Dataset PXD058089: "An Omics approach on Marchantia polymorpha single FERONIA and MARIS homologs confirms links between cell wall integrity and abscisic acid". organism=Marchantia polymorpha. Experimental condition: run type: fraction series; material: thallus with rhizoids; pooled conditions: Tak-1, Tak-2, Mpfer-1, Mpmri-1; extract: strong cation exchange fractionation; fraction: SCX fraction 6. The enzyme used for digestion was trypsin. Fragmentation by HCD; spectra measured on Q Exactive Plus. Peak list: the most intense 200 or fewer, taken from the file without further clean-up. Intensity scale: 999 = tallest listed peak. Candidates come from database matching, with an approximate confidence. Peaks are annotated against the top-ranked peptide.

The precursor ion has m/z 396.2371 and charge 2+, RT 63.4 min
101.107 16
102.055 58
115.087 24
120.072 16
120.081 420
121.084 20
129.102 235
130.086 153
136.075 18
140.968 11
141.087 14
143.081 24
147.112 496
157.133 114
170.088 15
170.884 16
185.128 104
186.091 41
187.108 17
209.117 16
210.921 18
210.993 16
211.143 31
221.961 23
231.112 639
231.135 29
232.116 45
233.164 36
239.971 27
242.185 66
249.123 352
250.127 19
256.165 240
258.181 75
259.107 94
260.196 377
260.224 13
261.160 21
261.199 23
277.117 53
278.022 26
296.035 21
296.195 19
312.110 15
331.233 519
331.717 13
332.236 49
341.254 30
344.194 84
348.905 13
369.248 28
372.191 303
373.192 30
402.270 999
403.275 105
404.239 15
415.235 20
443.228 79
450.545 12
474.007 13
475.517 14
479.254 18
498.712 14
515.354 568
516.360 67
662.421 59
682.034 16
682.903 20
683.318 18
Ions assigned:
- 101.107: imm K
- 102.055: a1
- 115.087: AA-CO internal
- 120.081: imm F
- 121.084: imm F iso1
- 129.102: y1-H2O
- 130.086: y1-NH3
- 143.081: AA internal
- 147.112: y1
- 157.133: LA-CO internal
- 185.128: LA internal
- 233.164: FL-CO internal
- 242.185: y2-H2O
- 249.123: a2
- 250.127: a2 iso1
- 256.165: LAA internal
- 258.181: y5^2
- 259.107: b2-H2O
- 260.196: y2
- 261.160: FL internal
- 261.199: y2 iso1
- 277.117: b2
- 331.233: y3
- 331.717: y6^2
- 332.236: y3 iso1
- 369.248: LAAL internal
- 372.191: b3-H2O
- 373.192: b3-H2O iso1
- 402.270: y4
- 403.275: y4 iso1
- 443.228: b4-H2O
- 515.354: y5
- 516.360: y5 iso1
- 662.421: y6
Top hit: EFLAALK (very strong)
Modified residues: none | Elemental formula: C38H62N8O10 | Calculated mass: 790.4589 Da | Precursor mass error: +1.0 ppm | Measured neutral mass: 790.460 Da | Residues the ladder does not order: none